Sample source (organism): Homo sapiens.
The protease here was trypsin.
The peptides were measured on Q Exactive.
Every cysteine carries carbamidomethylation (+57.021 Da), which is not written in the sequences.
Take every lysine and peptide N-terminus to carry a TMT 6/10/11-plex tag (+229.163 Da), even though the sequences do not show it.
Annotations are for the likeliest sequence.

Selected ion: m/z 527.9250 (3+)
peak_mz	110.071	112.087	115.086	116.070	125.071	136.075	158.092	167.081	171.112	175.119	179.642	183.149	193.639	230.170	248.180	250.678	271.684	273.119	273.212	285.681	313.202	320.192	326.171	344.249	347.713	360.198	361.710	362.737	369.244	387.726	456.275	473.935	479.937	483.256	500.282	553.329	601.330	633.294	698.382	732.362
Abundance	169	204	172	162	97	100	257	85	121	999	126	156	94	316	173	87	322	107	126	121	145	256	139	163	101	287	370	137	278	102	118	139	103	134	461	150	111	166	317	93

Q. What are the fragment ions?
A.
ion	m/z
y1	175.119
y4	500.282
y5	601.330
y6	698.382
b1²⁺	193.639
b3²⁺	285.681
y1-NH3	158.092
y2-NH3	273.119
y4-NH3	483.256
b3-NH3	553.329
int PLD	326.171
R-NH3 immonium	112.087
whole tag	230.170

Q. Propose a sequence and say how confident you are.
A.
- RPSM[+15.9949]S[+79.9663]PTPLDR [0.95]